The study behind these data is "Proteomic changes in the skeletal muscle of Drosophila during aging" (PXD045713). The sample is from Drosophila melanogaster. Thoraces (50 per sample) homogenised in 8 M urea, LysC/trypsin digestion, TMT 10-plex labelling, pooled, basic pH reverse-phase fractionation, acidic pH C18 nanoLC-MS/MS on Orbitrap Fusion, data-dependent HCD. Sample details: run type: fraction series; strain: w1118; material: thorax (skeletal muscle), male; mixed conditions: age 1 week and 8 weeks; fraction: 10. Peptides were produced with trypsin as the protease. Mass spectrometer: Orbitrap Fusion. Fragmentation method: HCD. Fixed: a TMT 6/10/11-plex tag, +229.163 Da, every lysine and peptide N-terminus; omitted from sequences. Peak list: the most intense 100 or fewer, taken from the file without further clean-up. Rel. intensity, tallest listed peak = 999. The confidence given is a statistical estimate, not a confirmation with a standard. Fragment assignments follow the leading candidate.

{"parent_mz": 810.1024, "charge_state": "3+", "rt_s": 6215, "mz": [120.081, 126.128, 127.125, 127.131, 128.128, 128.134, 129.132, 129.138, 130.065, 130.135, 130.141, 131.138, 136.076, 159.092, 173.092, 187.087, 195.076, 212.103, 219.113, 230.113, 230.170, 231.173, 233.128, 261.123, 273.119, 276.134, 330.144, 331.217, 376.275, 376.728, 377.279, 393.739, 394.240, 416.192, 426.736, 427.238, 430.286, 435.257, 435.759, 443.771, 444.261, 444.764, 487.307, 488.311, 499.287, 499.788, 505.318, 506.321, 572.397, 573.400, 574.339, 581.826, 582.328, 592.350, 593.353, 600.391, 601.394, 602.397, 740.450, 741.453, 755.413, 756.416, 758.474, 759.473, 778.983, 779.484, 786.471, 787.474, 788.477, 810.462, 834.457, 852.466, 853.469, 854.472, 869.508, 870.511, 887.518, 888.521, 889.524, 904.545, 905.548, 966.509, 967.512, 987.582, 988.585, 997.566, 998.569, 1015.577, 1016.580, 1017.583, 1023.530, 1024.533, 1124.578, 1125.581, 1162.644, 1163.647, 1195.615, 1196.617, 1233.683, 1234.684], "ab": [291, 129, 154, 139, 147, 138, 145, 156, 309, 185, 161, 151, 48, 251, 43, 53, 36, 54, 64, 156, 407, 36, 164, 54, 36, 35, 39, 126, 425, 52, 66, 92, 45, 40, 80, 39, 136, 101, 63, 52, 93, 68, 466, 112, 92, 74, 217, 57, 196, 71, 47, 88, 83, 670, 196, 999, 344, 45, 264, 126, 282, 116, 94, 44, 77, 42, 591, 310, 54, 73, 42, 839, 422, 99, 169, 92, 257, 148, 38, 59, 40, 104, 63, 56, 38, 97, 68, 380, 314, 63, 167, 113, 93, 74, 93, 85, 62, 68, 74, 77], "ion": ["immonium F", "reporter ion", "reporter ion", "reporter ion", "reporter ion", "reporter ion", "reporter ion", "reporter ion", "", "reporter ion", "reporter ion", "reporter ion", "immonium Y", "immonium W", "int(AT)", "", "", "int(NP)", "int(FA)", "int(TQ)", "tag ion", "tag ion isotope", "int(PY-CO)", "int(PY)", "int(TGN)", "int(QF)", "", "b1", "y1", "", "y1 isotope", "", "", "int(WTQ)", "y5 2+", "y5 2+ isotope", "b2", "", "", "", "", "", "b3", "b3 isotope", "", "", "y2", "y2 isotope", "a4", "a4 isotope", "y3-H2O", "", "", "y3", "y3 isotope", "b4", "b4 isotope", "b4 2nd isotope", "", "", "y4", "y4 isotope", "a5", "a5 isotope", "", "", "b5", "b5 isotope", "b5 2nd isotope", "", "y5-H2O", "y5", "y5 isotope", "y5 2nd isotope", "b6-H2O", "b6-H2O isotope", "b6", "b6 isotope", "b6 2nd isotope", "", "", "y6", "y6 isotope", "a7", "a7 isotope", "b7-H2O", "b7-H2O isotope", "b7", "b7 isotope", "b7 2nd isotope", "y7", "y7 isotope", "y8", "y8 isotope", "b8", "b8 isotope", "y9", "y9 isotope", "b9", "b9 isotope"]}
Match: TVGIWTQFAATGNPYSEK (confidence 99%)
Modifications: only the fixed ones | Chemical formula: C106[13C]8H172N24[15N]2O32 | Backbone bonds with an ion: 17 of 17 | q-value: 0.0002 | Measured neutral mass: 2427.285 Da